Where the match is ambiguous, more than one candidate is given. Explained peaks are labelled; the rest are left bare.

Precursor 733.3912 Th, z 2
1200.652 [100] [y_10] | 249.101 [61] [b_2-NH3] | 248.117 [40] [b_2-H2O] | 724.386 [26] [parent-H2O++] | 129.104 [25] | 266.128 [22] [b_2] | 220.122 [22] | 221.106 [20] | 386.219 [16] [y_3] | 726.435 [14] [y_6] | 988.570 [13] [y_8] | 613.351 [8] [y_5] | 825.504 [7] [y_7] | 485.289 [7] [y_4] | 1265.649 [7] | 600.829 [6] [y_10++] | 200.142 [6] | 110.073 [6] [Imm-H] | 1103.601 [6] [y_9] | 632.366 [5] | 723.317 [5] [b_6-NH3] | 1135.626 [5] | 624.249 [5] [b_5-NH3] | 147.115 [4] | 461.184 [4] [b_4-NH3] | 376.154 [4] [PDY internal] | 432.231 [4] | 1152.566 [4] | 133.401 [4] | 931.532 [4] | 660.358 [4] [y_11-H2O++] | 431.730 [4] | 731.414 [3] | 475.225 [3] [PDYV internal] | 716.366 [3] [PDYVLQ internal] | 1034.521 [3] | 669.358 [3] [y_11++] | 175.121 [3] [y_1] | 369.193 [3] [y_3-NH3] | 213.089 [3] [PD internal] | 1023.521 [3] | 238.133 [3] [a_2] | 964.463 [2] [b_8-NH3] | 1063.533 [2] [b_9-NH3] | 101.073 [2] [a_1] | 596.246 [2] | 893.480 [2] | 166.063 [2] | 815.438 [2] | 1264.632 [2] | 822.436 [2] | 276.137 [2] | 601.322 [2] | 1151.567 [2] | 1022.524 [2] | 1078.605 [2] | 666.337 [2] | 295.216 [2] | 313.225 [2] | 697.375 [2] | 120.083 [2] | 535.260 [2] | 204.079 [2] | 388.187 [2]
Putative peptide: QHPDYVLQVPNR (confident, 99%)
Elemental formula: C65H100N20O19; Theoretical neutral mass: 1464.7474 Da; Intensity explained: 70%; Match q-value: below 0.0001; Source protein: Alpha-galactosidase (KII88_02205, A0AB35FY71); Position in protein: 430-441; Organism: Leuconostoc gelidum; Neutral mass: 1464.768 Da; Order not fixed by the main ion series: P10-N11

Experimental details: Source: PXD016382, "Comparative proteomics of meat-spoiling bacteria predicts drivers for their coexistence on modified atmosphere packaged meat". Recorded for this sample: material: bacterial cells; medium: meat simulation medium; time: exponential growth phase. The protein sample was treated with trypsin for digestion. Fragmentation: HCD; instrument: Q Exactive HF-X.